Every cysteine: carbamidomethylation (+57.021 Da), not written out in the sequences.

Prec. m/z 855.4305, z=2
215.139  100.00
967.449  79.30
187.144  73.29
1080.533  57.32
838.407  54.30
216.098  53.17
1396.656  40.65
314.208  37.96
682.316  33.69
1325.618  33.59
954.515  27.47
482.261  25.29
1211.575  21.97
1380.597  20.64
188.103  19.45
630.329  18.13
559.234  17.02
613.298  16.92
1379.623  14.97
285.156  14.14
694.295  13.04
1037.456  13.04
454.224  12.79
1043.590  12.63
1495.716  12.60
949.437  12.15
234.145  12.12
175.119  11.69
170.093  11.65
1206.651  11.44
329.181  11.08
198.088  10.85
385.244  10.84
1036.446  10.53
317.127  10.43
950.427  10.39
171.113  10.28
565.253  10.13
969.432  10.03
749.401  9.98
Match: TLVANMIEGVNNGYSK
Probability: 99%
Chemical formula: C73H120N20O25S
Precursor error: +0.6 ppm
Matched intensity: 71%
Bonds covered: 9 of 15
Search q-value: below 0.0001
Observed mass: 1708.846 Da
Order not fixed by the main ion series: T1-L2, G9-V10, N11-Y14, S15-K16
Assigned peaks: {"y2": 234.15, "y6": 682.32, "y8": 838.41, "y9": 967.45, "y10": 1080.53, "y11": 1211.58, "y12": 1325.62, "y13": 1396.66, "y14": 1495.72, "b2": 215.14, "b3": 314.21, "b4": 385.24, "b6": 630.33, "y9-H2O": 949.44, "y9-NH3": 950.43, "y13-NH3": 1379.62, "b5-NH3": 482.26, "b6-NH3": 613.30, "a2": 187.14, "int. VA": 171.11, "int. VAN": 285.16, "int. ANM": 317.13}

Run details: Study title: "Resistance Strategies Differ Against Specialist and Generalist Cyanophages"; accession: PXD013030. Sample conditions: organism: Synechococcus; treatment: cyanophage infection. Protease for the digest: trypsin. Peptides were fragmented with HCD and the spectra were recorded on Q Exactive.